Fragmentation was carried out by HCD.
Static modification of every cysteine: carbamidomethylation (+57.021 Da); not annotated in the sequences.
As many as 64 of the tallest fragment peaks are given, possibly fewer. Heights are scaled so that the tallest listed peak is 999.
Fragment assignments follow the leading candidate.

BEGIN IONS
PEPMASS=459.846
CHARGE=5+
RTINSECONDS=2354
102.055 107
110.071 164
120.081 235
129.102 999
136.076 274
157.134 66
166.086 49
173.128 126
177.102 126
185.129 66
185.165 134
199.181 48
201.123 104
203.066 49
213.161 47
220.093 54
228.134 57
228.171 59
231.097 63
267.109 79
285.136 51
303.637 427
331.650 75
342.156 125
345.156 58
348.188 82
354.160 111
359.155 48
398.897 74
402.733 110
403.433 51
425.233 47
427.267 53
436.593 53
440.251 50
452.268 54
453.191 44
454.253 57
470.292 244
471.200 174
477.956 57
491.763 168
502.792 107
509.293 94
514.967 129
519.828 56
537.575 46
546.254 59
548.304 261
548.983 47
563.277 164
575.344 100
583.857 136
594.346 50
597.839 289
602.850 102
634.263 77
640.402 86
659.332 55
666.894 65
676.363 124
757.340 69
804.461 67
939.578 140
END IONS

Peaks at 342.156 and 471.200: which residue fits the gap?
The peaks are 129.044 apart, matching glutamate (E) with residue mass 129.043.

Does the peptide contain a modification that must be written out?
Modifications to report: none.

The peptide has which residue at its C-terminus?
That is serine (S).

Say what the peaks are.
* 220.093 = y2
* 348.188 = y3
* 563.277 = y5
* 676.363 = y6
* 804.461 = y7
* 402.733 = y7^2
* 452.268 = y8^2
* 502.792 = y9^2
* 602.850 = y11^2
* 666.894 = y12^2
* 477.956 = y13^3
* 342.156 = b3
* 471.200 = b4
* 634.263 = b5
* 203.066 = y2-NH3
* 166.086 = y3-NH3^2
* 659.332 = y6-NH3
* 453.191 = b4-H2O
* 359.155 = b6-H2O^2
* 177.102 = a2
* 102.055 = Imm-E
* 110.071 = Imm-H
* 120.081 = Imm-F
* 136.076 = Imm-Y

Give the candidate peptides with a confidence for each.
{"GFHEYTEVKTVTVKISQKNS": "99%"}

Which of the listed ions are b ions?
b3, b4 and b5.

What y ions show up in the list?
y2, y3, y5, y6, y7, y8, y9, y11, y12 and y13.